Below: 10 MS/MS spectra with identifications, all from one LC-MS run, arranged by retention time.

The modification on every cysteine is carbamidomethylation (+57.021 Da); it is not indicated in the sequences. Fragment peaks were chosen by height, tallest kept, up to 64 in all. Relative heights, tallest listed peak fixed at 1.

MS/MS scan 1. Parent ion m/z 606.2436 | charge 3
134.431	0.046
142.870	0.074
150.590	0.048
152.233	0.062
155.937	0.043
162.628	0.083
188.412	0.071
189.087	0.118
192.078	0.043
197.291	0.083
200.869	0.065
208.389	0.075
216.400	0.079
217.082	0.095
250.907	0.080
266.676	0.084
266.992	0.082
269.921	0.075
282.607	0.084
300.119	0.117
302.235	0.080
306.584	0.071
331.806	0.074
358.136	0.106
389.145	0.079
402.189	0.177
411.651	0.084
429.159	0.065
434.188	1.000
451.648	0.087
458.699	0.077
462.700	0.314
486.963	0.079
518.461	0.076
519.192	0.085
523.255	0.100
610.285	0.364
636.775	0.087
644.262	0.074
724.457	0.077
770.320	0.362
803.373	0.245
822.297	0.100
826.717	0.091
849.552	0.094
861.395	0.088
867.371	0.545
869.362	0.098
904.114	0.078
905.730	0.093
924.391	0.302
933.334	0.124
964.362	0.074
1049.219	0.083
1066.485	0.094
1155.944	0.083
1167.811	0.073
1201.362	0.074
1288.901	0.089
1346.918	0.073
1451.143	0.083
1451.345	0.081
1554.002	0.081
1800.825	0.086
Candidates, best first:
- DTTM(ox)NENAGPCSGM(ox)TAK: high, 90%
Explained peaks:
434.188,y8 2+
867.371,y8
610.285,y6
770.320,y7
462.700,y9 2+
924.391,y9
803.373,y8-CH4SO
402.189,y8-CH4SO 2+
933.334,b9-NH3
189.087,a2
300.119,b3-H2O
358.136,internal NEN
822.297,b7
523.255,y5
217.082,b2

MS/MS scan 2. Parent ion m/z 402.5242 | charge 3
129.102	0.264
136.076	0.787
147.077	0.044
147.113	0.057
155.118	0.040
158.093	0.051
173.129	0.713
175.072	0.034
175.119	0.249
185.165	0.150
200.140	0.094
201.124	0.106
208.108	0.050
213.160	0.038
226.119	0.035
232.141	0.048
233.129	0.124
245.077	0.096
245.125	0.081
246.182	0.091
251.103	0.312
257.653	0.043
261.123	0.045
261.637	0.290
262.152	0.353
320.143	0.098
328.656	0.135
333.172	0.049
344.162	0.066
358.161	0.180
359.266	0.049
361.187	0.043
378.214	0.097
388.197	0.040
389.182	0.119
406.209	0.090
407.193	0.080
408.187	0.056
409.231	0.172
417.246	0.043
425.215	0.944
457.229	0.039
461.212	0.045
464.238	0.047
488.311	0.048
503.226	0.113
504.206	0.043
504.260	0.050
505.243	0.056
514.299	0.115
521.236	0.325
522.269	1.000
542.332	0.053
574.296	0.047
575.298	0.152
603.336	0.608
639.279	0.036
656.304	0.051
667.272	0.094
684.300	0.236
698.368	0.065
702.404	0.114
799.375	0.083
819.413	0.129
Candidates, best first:
- DYKNYPYSR: very high, 99%
Explained peaks:
522.269,y4
425.215,y3
136.076,imm(Y)
262.152,y2
521.236,b4
251.103,a2
261.637,y4 2+
175.119,y1
684.300,b5
389.182,b3-H2O
503.226,b4-H2O
667.272,b5-NH3
406.209,internal YKN
799.375,y6
245.125,y2-NH3
407.193,b3
408.187,y3-NH3
505.243,y4-NH3
158.093,y1-NH3
656.304,a5
504.260,y4-H2O
464.238,y7 2+
261.123,b4 2+
504.206,b4-NH3
Further peaks fit a co-eluting peptide: TVDELVK (2+, m/z 402.23): y1 147.113, b2 201.124, y2 246.182, y3 359.266, y4 488.311, y5 603.336, y6 702.404

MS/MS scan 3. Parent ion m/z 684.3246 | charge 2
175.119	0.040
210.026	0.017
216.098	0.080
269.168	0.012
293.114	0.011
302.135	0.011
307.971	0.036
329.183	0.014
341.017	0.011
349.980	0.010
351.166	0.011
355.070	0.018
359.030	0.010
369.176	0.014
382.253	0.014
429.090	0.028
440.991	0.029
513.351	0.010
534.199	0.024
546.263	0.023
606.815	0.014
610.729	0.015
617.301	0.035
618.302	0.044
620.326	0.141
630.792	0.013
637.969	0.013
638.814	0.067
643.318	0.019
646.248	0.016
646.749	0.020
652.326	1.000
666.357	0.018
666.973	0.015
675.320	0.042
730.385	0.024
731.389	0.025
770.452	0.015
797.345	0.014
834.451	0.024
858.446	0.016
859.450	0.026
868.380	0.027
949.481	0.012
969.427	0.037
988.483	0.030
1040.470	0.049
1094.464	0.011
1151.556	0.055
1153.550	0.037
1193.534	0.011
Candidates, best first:
- M(ox)RDDGM(ox)SVGLVR: high, 90%
Explained peaks:
652.326,precursor-CH4SO 2+
675.320,precursor-H2O 2+
175.119,y1
834.451,y8
534.199,b4
770.452,y8-CH4SO
949.481,y9
1094.464,b10
1193.534,b11

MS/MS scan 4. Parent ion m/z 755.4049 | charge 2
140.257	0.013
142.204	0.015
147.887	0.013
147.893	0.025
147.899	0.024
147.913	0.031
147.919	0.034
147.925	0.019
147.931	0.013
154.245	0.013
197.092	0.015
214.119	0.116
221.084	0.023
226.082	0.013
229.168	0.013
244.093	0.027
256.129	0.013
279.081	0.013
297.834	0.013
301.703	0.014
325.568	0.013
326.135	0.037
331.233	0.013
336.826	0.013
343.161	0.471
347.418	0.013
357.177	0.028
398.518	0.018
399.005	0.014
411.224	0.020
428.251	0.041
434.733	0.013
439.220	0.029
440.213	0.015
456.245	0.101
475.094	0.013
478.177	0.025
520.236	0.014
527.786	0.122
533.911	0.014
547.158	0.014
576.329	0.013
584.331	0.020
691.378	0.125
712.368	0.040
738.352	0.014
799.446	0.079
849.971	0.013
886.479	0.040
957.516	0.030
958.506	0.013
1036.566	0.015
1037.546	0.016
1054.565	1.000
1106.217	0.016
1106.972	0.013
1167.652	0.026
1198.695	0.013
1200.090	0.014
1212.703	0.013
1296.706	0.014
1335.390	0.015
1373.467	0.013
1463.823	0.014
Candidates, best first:
- VNEIPASPNGSGIVR: high, 90%
Explained peaks:
1054.565,y11
343.161,b3
527.786,y11 2+
214.119,b2
456.245,b4
799.446,y8
428.251,a4
886.479,y9
326.135,b3-NH3
957.516,y10
439.220,b4-NH3
357.177,internal NEI
244.093,internal NE
1167.652,y12
411.224,internal EIPA
584.331,y12 2+
1037.546,y11-NH3
1036.566,y11-H2O
197.092,b2-NH3
1296.706,y13
434.733,y9-H2O 2+
256.129,internal PAS
226.082,internal NE-H2O

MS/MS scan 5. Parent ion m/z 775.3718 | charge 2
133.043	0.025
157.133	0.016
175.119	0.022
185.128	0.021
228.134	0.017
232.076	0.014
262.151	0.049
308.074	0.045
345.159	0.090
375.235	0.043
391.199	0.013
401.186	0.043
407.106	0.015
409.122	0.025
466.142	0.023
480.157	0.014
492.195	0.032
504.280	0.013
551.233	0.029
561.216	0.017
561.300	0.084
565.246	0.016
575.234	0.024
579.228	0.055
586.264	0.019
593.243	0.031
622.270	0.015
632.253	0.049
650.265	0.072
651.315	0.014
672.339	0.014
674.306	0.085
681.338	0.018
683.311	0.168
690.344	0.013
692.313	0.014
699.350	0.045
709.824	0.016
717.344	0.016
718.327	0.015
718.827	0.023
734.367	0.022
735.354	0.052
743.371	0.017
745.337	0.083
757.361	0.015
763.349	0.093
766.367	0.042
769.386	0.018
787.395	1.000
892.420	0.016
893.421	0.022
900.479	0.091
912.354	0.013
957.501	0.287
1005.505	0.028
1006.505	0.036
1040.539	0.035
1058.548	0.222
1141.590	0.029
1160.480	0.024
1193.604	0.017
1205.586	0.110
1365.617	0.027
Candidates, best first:
- LACM(ox)TGLPEGEISR: very high, 99%
Explained peaks:
787.395,y7
957.501,y9
1058.548,y10
683.311,y12 2+
1205.586,y11
763.349,b7
900.479,y8
345.159,b3
674.306,y12-H2O 2+
561.300,y5
745.337,b7-H2O
650.265,b6
735.354,a7
632.253,b6-H2O
262.151,y2
699.350,b7-CH4SO
308.074,internal CM(ox)
375.235,y3
766.367,precursor-H2O 2+
1040.539,y10-H2O
492.195,b4
593.243,b5
1141.590,y11-CH4SO
1365.617,y12
133.043,imm(C(cam))
409.122,internal CM(ox)T
575.234,b5-H2O
466.142,internal CM(ox)TG
718.827,y13 2+
175.119,y1
185.128,b2
586.264,b6-CH4SO
769.386,y7-H2O
743.371,precursor-CH4SO 2+
565.246,a5
709.824,y13-H2O 2+
157.133,a2
622.270,a6
232.076,internal AC
651.315,y12-CH4SO 2+
480.157,internal ACM(ox)T
504.280,y4
690.344,y6

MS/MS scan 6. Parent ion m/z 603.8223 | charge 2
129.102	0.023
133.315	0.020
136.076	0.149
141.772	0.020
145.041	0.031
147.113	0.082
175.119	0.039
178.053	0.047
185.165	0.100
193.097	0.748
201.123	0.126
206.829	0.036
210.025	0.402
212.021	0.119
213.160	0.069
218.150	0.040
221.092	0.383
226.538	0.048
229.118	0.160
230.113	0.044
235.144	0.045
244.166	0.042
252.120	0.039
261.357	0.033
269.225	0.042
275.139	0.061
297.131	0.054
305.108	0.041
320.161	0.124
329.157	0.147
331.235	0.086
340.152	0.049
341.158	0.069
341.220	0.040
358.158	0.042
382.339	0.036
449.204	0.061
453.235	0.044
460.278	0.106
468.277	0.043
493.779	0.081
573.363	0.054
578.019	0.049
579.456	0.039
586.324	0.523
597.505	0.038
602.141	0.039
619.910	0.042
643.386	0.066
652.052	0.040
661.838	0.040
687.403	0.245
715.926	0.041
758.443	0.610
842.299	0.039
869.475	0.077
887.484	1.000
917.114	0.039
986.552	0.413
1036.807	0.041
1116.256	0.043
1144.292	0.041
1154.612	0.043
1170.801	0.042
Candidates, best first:
- GYVEANLELAK: very high, 99%
Explained peaks:
887.484,y8
193.097,a2
758.443,y7
986.552,y9
221.092,b2
687.403,y6
229.118,internal VE
136.076,imm(Y)
201.123,y2-NH3
320.161,b3
460.278,y4
331.235,y3
147.113,y1
493.779,y9 2+
869.475,y8-H2O
449.204,b4
573.363,y5
218.150,y2
129.102,y1-H2O

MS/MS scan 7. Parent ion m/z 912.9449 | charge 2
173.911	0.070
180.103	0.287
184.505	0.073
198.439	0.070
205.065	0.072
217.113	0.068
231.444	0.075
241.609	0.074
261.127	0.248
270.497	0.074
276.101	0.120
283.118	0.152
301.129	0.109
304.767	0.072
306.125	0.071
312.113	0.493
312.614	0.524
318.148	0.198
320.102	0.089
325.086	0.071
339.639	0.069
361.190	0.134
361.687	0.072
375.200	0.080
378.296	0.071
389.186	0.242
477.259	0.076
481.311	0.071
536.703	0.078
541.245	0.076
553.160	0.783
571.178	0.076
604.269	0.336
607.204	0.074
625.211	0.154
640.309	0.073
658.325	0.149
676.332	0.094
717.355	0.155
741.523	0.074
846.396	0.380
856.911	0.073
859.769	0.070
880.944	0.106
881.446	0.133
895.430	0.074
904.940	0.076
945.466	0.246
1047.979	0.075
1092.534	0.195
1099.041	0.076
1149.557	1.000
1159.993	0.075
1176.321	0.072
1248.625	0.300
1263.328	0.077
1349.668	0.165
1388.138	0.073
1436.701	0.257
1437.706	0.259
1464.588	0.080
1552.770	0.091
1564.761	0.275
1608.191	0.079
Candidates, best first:
- LM(ox)GASTVGFVEINDNNK: very high, 99%
Explained peaks:
1149.557,y10
846.396,y7
604.269,y5
1248.625,y11
1437.706,y13 iso1
1436.701,y13
261.127,b2
945.466,y8
389.186,b4
318.148,b3
1092.534,y9
1349.668,y12
717.355,y6
658.325,b7-H2O
361.190,a4
881.446,precursor-CH4SO 2+ iso1
276.101,internal M(ox)GA
880.944,precursor-CH4SO 2+
676.332,b7
375.200,y3
205.065,internal M(ox)G

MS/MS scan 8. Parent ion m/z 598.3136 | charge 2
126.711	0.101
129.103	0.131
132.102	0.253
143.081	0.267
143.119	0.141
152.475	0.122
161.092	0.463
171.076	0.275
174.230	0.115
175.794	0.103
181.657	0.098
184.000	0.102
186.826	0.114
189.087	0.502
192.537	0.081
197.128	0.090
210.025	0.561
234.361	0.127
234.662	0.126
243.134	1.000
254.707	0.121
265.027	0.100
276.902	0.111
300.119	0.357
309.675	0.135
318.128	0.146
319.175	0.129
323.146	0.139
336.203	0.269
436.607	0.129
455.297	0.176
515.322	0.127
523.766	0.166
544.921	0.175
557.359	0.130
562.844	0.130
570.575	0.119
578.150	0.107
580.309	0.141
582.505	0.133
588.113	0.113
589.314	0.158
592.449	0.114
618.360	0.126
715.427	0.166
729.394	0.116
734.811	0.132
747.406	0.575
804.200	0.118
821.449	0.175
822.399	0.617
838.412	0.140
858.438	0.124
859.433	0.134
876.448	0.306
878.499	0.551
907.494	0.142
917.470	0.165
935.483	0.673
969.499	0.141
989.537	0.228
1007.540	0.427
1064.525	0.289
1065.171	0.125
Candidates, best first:
- STEYKVNLEL: very high, 99%
Explained peaks:
243.134,y2-H2O
935.483,b8
822.399,b7
878.499,y7
189.087,b2
161.092,a2
1007.540,y8
300.119,b3-H2O
1064.525,b9
171.076,b2-H2O
132.102,y1
989.537,y8-H2O
455.297,internal KVNL
523.766,b9-H2O 2+
715.427,y6
917.470,b8-H2O
589.314,precursor-H2O 2+
318.128,b3
907.494,a8

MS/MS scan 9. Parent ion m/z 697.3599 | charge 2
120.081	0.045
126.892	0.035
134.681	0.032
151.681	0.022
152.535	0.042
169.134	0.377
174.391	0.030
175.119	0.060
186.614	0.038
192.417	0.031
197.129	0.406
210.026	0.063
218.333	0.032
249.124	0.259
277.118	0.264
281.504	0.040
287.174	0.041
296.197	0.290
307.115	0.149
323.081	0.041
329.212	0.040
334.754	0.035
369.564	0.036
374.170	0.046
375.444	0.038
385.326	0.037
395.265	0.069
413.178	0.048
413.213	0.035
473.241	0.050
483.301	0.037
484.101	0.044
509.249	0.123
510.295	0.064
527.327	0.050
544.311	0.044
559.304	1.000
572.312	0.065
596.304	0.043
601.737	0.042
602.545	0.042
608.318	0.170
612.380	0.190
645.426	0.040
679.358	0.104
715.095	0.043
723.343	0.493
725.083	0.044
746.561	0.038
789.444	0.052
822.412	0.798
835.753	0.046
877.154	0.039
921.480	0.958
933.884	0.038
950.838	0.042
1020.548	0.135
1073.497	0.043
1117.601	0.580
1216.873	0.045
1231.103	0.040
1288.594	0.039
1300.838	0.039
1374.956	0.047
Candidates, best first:
- FEPVVVDVNGYR: very high, 99%
Explained peaks:
559.304,y10 2+
921.480,y8
822.412,y7
1117.601,y10
723.343,y6
197.129,internal PV
169.134,internal PV-CO
296.197,internal PVV
277.118,b2
249.124,a2
608.318,y5
1020.548,y9
509.249,y4
395.265,internal PVVV
572.312,b5
510.295,internal PVVVD
175.119,y1
473.241,b4
374.170,b3
120.081,imm(F)
544.311,a5

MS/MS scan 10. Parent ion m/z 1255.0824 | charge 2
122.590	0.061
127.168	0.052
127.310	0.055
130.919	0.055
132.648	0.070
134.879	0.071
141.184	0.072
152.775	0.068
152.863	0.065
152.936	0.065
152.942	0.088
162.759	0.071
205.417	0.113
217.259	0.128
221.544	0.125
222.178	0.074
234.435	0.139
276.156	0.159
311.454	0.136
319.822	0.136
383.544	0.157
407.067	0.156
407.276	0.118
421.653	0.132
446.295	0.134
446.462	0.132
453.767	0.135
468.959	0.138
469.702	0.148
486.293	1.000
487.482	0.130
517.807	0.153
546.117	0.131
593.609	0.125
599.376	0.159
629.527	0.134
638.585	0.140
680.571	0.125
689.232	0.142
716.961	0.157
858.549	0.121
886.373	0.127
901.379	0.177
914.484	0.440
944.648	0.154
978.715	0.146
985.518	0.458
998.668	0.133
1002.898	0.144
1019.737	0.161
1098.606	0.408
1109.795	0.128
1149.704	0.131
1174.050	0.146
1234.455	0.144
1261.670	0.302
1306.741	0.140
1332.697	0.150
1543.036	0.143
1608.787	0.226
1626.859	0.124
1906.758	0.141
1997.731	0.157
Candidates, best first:
- LAEEDDEVM(ox)EAYLAGEELPIEK: high, 90%
Explained peaks:
486.293,y4
985.518,y9
914.484,y8
1098.606,y10
1261.670,y11
1608.787,y14
901.379,b8
276.156,y2
599.376,y5
1332.697,y12

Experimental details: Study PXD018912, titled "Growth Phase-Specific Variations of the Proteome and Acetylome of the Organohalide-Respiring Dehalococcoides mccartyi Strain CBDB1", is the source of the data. Sample organism: Dehalococcoides mccartyi CBDB1. Sample conditions: strain: CBDB1; material: cells; medium: carbonate-buffered synthetic medium with acetate, hydrogen and 1,2,3-trichlorobenzene. Proteolysis: trypsin.